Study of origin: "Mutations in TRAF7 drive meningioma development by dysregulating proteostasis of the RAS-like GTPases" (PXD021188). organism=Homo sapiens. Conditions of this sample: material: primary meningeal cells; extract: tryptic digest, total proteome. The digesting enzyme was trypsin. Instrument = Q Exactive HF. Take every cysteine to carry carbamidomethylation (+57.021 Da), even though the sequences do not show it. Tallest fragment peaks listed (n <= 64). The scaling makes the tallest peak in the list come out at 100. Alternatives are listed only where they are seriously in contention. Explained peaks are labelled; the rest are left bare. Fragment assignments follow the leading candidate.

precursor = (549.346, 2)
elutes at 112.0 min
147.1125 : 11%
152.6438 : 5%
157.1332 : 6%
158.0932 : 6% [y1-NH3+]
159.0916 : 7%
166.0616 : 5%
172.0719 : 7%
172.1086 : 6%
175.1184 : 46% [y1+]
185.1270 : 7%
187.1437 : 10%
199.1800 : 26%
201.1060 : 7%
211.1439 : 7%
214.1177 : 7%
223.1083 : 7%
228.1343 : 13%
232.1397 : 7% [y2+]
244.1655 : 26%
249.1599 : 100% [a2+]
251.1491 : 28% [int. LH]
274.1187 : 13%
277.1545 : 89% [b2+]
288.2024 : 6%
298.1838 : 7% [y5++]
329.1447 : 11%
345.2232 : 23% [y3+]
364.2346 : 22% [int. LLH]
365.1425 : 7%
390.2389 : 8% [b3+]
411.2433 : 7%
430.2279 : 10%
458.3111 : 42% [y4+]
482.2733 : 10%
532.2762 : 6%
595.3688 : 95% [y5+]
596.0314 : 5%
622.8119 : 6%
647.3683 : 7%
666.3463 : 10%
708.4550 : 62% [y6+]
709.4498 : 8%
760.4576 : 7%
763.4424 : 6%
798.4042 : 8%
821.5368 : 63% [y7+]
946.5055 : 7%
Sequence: YLLLHLLGR - 99%
Modifications: none
Elemental formula: C53H88N14O11
Calculated mass: 1096.6757 Da
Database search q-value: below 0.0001
Order not fixed by the main ion series: Y1-L2